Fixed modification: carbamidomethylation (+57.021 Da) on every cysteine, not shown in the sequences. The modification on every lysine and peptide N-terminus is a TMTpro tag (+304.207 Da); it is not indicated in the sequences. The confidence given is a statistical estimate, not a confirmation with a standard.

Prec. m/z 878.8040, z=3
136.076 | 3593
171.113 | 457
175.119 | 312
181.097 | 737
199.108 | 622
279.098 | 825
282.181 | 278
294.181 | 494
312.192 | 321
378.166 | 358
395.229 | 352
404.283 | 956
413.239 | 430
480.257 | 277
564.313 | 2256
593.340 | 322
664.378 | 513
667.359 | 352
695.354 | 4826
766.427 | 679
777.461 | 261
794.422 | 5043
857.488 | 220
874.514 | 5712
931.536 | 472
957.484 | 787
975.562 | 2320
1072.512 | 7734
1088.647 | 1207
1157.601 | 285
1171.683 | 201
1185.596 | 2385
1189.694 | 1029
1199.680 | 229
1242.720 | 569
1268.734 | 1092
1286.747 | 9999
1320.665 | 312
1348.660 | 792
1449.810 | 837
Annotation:
175.119 y1 +R
480.257 y4 +AYA
593.340 y5 +I
664.378 y6 +A
777.461 y7 +L
874.514 y8 +P
975.562 y9 +T
1088.647 y10 +L
1189.694 y11 +T
1286.747 y12 +P
1449.810 y13 +Y
404.283 b1 +V
564.313 b2 +C
695.354 b3 +M
794.422 b4 +V
957.484 b5 +Y
1072.512 b6 +D
1185.596 b7 +L
1348.660 b8 +Y
857.488 y8-NH3
1171.683 y11-H2O
1268.734 y12-H2O
667.359 a3
766.427 a4
1157.601 a7
1320.665 a8
171.113 int. PT-CO
181.097 int. PT-H2O
199.108 int. PT
279.098 int. YD
282.181 int. PLA
294.181 int. PTL-H2O
312.192 int. PTL
378.166 int. VYD
413.239 int. PTLT
136.076 Imm-Y
Candidate sequences:
1. VCMVYDLYPTLTPLAIAYAR (confidence 0.99)
Modified residues: only the fixed ones
Elemental formula: C116[13C]7H193N25[15N]2O32S2
Calculated monoisotopic mass: 2633.3922 Da
Precursor error: -0.8 ppm
Matched intensity: 97%
Organism: Rattus norvegicus
Neutral mass: 2633.390 Da
Order not shown by the fragments: A17-A19

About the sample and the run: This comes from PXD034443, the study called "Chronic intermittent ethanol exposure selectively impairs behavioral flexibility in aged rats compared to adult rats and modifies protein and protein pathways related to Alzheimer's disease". The sample was prepared from Rattus norvegicus. Sample details: material: hippocampus; time: aged (70 weeks old at start); tmt mix: ethanol gavage and water gavage rats; fraction: 20. The sample was digested using trypsin. Mass spectrometer: Q Exactive HF.